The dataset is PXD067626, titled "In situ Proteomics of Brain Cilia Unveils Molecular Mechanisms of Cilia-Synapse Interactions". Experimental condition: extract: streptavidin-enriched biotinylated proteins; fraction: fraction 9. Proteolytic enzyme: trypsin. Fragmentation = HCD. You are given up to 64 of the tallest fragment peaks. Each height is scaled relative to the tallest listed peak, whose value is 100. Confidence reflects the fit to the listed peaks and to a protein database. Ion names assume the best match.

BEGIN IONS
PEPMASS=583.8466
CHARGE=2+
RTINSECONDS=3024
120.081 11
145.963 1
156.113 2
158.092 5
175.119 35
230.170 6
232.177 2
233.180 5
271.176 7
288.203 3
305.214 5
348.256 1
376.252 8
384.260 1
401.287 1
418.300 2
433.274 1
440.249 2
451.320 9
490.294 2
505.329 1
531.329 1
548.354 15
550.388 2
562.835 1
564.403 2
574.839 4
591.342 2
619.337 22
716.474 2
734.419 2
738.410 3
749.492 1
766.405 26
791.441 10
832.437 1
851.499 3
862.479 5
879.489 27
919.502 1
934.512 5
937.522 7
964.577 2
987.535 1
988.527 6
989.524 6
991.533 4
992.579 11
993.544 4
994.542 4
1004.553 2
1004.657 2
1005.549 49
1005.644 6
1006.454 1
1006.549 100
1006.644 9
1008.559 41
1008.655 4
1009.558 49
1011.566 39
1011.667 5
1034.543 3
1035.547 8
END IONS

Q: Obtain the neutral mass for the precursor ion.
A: 1165.679 Da, obtained as 2 × (m/z − 1.00728).

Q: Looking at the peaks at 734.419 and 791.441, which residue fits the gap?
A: A residue mass of 57.021, that of glycine (G), matches the observed gap of 57.022.

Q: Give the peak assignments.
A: y1 at 175.119 | y2 at 288.203 | y3 at 401.287 | y4 at 548.354 | y6 at 734.419 | y7 at 791.441 | b1 at 376.252 | b2 at 433.274 | b3 at 490.294 | b4 at 619.337 | b5 at 766.405 | b6 at 879.489 | b7 at 992.579 | y1-NH3 at 158.092 | y2-NH3 at 271.176 | y3-NH3 at 384.260 | y4-NH3 at 531.329 | a1 at 348.256 | a4 at 591.342 | a5 at 738.410 | a6 at 851.499 | a7 at 964.577 | p-H2O^2 at 574.839 | F immonium at 120.081 | intact tag at 305.214

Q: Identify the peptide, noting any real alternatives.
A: (+304.21)-AGGEFLLR, probability 0.99

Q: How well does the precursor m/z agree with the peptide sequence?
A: The error is +0.6 ppm, given a calculated m/z of 583.8463.

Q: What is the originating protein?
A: N-acylglucosamine 2-epimerase (Renbp, P82343), residues 86 to 93.